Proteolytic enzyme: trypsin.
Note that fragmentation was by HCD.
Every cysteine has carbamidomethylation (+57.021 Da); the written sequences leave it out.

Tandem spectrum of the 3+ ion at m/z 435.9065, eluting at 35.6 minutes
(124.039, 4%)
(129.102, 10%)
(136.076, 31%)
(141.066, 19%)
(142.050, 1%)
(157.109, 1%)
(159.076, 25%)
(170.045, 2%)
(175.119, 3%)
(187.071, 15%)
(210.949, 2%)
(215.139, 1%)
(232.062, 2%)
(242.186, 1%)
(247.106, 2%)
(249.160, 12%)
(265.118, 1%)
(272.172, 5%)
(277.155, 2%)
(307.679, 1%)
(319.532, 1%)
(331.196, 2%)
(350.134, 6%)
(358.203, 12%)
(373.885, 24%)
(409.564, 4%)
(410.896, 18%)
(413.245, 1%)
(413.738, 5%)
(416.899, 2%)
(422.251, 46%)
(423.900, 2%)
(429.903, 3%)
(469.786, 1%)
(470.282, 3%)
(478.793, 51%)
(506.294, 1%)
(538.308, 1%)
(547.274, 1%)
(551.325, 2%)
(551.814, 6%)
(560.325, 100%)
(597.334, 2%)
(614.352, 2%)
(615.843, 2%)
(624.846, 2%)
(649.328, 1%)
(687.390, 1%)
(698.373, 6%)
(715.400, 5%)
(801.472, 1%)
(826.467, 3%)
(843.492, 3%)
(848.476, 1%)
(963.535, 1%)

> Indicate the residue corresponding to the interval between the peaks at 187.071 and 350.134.
The match is tyrosine (Y): gap 163.063, residue mass 163.063.

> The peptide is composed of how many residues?
It contains 10 residues.

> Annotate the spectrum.
136.076: immonium Y
157.109: y1-H2O
159.076: a2
175.119: y1
187.071: b2
242.186: int. IK
249.160: int. YI-CO
272.172: y2
277.155: int. YI
307.679: y4 2+
319.532: y7 3+
350.134: b3
358.203: y5 2+
373.885: y8 3+
413.245: y6-H2O 2+
413.738: y6-NH3 2+
416.899: y9 3+
422.251: y6 2+
429.903: prec-H2O 3+
469.786: y7-H2O 2+
470.282: y7-NH3 2+
478.793: y7 2+
506.294: int. YIKT
551.325: y8-H2O 2+
551.814: y8-NH3 2+
560.325: y8 2+
614.352: y4
615.843: y9-H2O 2+
624.846: y9 2+
698.373: y5-NH3
715.400: y5
826.467: y6-NH3
843.492: y6

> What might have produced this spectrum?
GEYIKTWRPR (secure, 99%)